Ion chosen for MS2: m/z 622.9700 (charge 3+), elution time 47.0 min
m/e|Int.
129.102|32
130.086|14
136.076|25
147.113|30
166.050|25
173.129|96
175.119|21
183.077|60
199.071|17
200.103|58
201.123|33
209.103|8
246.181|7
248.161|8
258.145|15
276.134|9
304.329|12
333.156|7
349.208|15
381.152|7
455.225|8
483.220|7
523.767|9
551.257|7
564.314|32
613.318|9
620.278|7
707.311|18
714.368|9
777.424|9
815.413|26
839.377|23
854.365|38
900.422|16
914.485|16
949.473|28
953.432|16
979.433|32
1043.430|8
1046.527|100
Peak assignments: {"147.113": "y1", "248.161": "y2", "349.208": "y3", "613.318": "y5", "714.368": "y6", "815.413": "y7", "914.485": "y8", "209.103": "b2", "381.152": "b4", "551.257": "b6", "276.134": "b6^2", "854.365": "b9", "953.432": "b10", "129.102": "y1-H2O", "130.086": "y1-NH3", "620.278": "b7-H2O", "707.311": "b8-H2O", "258.145": "LGS internal", "136.076": "imm(Y)"}
Matches:
  HAGDLGSSEVVTTTYTTK 0.90
Calculated monoisotopic mass: 1865.9007 Da; Share of listed intensity explained: 34%; Bonds covered: 11 of 17; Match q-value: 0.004; Observed mass: 1865.888 Da; Residues whose order the peaks leave open: H1-A2, G3-D4, L5-G6, S7-E9, T14-Y15

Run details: Enzymatic digestion was performed using trypsin. For these measurements the instrument was Q Exactive.